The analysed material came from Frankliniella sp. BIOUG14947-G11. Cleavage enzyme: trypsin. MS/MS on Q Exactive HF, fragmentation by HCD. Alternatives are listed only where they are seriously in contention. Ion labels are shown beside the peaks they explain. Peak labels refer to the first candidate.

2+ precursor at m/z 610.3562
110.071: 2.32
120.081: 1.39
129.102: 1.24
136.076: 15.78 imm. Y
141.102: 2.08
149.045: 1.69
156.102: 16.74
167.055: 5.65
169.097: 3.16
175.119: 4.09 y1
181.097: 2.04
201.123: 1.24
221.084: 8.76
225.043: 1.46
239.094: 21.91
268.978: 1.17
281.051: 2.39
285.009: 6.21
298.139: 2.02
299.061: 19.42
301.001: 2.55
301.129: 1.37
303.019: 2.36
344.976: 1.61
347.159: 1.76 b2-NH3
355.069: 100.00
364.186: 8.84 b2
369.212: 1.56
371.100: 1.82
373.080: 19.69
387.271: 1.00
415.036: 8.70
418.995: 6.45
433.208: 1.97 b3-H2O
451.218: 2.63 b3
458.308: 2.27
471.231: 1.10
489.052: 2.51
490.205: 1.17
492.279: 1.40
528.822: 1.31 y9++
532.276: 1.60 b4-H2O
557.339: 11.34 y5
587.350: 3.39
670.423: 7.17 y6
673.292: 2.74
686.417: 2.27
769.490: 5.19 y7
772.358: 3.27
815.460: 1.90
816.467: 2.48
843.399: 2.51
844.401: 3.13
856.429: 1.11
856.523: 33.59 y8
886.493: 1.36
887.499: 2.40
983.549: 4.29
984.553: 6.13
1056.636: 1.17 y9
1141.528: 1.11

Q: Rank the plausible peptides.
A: YK[+72.0211]SVLPTIAR, strong